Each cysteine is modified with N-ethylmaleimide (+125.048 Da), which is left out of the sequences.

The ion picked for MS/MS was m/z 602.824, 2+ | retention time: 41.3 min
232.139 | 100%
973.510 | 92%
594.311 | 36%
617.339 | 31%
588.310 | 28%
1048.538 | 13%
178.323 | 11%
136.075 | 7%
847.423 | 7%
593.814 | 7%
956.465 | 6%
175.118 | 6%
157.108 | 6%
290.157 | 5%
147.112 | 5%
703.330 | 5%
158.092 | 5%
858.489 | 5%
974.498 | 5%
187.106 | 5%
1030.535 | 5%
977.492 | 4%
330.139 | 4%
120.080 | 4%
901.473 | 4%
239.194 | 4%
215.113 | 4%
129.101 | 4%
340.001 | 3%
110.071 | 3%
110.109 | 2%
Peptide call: RFVVDAVADGR - secure, 99%
PTMs: none
Chemical formula: C52H85N17O16
Monoisotopic mass: 1203.6360 Da
Bonds covered: 7 of 10
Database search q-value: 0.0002
Observed mass: 1203.633 Da
Order not shown by the fragments: A6-A8
Explained peaks: y1 175.118; y2 232.139; y6 588.310; y7 703.330; y9 901.473; y10 1048.538; b5 617.339; b8 858.489; b9 973.510; b10 1030.535; y1-H2O 157.108; y1-NH3 158.092; y2-NH3 215.113; y3-NH3 330.139; b9-NH3 956.465; parent-H2O(2+) 593.814; parent-NH3(2+) 594.311; immonium F 120.080

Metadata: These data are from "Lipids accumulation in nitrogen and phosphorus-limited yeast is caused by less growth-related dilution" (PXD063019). Species listed for the study: Yarrowia lipolytica and Rhodotorula toruloides. Proteins were digested with trypsin. Dissociation method: HCD.